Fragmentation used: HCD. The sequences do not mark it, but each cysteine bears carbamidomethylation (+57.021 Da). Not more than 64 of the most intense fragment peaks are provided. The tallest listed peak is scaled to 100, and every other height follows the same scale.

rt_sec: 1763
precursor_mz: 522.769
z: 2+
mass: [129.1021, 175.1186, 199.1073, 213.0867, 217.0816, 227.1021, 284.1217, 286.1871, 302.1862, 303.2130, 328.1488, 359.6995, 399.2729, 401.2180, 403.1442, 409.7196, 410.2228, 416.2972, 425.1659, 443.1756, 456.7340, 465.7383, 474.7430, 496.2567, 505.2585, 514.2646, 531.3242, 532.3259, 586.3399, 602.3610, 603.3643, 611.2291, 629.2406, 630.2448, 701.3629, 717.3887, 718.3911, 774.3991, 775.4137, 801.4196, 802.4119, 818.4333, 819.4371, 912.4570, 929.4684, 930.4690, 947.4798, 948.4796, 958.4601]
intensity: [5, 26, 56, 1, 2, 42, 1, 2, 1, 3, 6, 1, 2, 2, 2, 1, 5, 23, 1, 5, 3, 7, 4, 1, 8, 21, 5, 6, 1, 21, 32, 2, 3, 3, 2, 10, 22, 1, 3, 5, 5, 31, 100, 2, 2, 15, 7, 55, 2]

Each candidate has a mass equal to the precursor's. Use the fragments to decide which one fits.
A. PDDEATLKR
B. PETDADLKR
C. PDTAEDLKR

Answer: B
b and y ions that find a matching peak: 6 for A, 13 for B and 7 for C.

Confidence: 0.99
Peak annotations:
* 175.1186 = y1
* 199.1073 = a2
* 217.0816 = TD internal
* 227.1021 = b2
* 286.1871 = y2-NH3
* 303.2130 = y2
* 328.1488 = b3
* 399.2729 = y3-NH3
* 403.1442 = TDAD internal
* 409.7196 = y7++
* 416.2972 = y3
* 425.1659 = b4-H2O
* 443.1756 = b4
* 531.3242 = y4
* 602.3610 = y5
* 611.2291 = b6-H2O
* 629.2406 = b6
* 717.3887 = y6
* 818.4333 = y7
* 929.4684 = y8-H2O
* 947.4798 = y8